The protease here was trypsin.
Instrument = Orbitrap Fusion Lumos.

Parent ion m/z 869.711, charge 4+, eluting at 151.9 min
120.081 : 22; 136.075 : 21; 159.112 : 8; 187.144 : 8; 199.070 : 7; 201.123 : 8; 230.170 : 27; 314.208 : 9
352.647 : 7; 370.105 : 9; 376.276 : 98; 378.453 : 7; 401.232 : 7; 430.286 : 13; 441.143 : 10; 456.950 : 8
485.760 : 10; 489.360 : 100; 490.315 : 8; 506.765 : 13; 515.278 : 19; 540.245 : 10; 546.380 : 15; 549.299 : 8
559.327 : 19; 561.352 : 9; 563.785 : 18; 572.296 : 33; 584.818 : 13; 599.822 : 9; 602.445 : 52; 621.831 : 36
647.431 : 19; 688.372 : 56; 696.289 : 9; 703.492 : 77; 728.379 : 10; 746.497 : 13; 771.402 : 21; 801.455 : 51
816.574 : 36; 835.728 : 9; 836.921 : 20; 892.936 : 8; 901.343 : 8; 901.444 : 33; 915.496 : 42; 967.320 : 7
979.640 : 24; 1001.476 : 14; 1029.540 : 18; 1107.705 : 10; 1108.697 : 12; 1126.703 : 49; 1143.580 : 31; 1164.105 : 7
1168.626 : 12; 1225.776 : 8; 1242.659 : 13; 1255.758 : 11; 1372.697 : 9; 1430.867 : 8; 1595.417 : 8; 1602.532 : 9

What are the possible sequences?
[TMT6plex]-SIEELNNNVESVSQSSSSTFQYITLLK[TMT6plex]
Confidence in the match: 99%

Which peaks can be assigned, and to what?
y1 at 376.276, y2 at 489.360, y3 at 602.445, y4 at 703.492, y5 at 816.574, y6 at 979.640, y7 at 1107.705, b2 at 430.286, b3 at 559.327, b4 at 688.372, b5 at 801.455, b6 at 915.496, b7 at 1029.540, b8 at 1143.580, b9 at 1242.659, TFQY internal at 540.245, F immonium at 120.081, Y immonium at 136.075, tag ion at 230.170

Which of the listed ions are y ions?
y1, y2, y3, y4, y5, y6 and y7.

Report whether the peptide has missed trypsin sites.
Count: 0.

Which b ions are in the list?
b2, b3, b4, b5, b6, b7, b8 and b9.

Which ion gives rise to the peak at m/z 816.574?
m/z 816.574, ion y5, the last 5 residues (ITLLK), charge 1+.